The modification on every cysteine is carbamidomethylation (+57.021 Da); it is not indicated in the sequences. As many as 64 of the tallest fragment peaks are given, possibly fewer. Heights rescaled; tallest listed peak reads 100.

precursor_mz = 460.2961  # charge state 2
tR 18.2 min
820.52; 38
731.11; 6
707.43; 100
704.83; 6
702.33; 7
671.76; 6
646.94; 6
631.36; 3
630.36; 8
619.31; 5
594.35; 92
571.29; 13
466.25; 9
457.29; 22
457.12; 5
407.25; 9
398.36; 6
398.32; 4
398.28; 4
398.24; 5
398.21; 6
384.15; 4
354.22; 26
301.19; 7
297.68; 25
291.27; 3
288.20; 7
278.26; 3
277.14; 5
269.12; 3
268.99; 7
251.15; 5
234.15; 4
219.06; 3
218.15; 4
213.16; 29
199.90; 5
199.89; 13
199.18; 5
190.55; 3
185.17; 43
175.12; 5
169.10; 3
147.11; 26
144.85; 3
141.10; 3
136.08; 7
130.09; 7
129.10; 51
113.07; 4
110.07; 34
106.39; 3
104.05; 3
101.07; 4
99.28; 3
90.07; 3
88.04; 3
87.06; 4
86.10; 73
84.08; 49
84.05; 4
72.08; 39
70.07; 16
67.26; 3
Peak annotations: 147.11 [y1 +K], 301.19 [y3 +PG], 457.29 [y4 +R], 594.35 [y5 +H], 297.68 [y5 2+], 707.43 [y6 +L], 354.22 [y6 2+], 820.52 [y7 +L], 213.16 [b2 +VL], 129.10 [y1-H2O], 130.09 [y1-NH3], 185.17 [a2], 251.15 [internal-LH], 407.25 [internal-LHR], 70.07 [Imm-P], 72.08 [Imm-V], 84.08 [Imm-K-NH3], 86.10 [Imm-L/I], 110.07 [Imm-H]
Best hit: VLLHRPGK, probability 99%
Modifications: none | Theoretical neutral mass: 918.5763 Da | Precursor error: +1.4 ppm | Explained intensity: 76% | Bonds covered: 6 of 7 | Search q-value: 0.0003 | Residues whose order the peaks leave open: P6-G7

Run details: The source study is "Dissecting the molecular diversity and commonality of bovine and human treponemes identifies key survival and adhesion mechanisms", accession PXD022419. Protease for the digest: trypsin. Measured on Q Exactive.